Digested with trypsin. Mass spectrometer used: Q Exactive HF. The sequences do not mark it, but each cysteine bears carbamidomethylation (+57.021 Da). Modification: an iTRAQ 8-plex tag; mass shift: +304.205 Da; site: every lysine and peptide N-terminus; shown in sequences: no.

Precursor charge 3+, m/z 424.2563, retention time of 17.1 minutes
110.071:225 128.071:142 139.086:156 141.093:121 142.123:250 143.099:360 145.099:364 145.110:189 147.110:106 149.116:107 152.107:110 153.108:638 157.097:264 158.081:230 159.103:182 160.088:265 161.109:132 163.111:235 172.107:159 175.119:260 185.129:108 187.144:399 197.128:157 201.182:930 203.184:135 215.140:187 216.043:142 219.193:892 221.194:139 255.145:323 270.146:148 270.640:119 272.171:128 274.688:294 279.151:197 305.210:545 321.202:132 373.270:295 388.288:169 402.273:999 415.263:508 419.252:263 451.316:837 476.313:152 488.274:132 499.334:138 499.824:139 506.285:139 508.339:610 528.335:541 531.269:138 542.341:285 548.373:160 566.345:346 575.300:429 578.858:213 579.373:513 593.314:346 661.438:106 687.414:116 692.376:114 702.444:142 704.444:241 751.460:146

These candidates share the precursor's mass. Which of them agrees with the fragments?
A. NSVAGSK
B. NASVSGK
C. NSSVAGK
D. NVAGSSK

Select C (NSSVAGK).

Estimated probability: 99%
Identified fragments: 305.21 intact tag, 419.25 b1, 451.32 y1, 488.27 b2-H2O, 506.29 b2, 508.34 y2, 575.30 b3-H2O, 579.37 y3, 593.31 b3, 692.38 b4